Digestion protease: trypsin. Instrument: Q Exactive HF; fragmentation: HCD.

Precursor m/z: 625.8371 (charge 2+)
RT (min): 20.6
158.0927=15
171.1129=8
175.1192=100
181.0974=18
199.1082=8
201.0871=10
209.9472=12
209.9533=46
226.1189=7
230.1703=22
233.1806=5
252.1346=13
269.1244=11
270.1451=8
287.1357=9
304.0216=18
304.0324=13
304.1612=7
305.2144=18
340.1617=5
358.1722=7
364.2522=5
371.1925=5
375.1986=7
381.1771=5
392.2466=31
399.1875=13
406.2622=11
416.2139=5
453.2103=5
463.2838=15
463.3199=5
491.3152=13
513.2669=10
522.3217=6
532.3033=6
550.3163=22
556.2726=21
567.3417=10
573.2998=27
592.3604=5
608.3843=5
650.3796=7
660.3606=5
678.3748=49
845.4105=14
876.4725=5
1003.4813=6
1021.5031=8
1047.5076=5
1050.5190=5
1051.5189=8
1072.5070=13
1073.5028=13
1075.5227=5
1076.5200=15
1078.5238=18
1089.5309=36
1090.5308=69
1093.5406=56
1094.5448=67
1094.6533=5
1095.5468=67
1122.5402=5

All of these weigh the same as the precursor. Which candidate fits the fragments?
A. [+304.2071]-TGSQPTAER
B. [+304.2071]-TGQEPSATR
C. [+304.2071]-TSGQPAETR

Select A ([+304.2071]-TGSQPTAER). Matched b and y ions per candidate: 10 for A, 4 for B and 6 for C.

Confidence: very high
Peaks accounted for:
175.1192  y1+
304.1612  y2+
375.1986  y3+
573.2998  y5+
845.4105  y8+
406.2622  b1+
463.2838  b2+
550.3163  b3+
678.3748  b4+
876.4725  b6+
158.0927  y1-NH3+
287.1357  y2-NH3+
358.1722  y3-NH3+
556.2726  y5-NH3+
532.3033  b3-H2O+
660.3606  b4-H2O+
522.3217  a3+
650.3796  a4+
252.1346  int. PTA-H2O
270.1451  int. PTA
399.1875  int. PTAE
305.2144  tag ion